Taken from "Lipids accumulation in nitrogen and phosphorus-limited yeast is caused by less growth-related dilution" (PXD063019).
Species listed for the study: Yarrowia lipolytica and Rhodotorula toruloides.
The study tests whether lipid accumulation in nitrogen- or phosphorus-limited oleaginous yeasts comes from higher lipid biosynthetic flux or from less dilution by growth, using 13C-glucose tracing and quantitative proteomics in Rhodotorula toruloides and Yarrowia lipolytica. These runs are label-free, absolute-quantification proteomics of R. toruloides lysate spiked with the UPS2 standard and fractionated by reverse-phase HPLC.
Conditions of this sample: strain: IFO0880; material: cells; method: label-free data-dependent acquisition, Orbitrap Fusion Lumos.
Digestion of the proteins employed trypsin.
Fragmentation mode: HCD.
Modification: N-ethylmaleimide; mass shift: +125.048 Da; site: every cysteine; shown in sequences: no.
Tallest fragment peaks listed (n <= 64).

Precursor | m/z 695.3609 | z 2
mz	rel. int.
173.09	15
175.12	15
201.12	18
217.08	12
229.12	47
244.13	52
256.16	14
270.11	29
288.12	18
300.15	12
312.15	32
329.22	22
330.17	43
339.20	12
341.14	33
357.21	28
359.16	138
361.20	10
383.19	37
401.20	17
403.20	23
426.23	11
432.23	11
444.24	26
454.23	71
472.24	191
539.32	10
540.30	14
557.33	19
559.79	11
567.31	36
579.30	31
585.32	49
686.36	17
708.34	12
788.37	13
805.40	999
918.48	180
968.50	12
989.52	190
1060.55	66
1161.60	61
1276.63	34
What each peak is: y1 +R 175.12; y2 +W 361.20; y3 +A 432.23; y4 +F 579.30; y5 +E 708.34; y6 +P 805.40; y6^2 403.20; y7 +I 918.48; y8 +A 989.52; y9 +A 1060.55; y10 +T 1161.60; y11 +D 1276.63; b2 +ID 229.12; b3 +T 330.17; b4 +A 401.20; b5 +A 472.24; b6 +I 585.32; y6-NH3 788.37; b3-H2O 312.15; b4-H2O 383.19; b5-H2O 454.23; b6-H2O 567.31; a2 201.12; a5 444.24; a6 557.33; precursor-H2O^2 686.36; TA internal 173.09; DT internal 217.08; TAA internal 244.13; AAI internal 256.16; DTA-H2O internal 270.11; DTA internal 288.12; TAAI internal 357.21; DTAA internal 359.16
Candidate: IDTAAIPEFAWR 99%
Modified residues: none
Elemental formula: C65H96N16O18
Monoisotopic mass: 1388.7089 Da
Precursor error: -1.2 ppm
Intensity explained: 95%
Cleavages seen: 11 of 11
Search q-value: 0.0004
Residues whose order the peaks leave open: none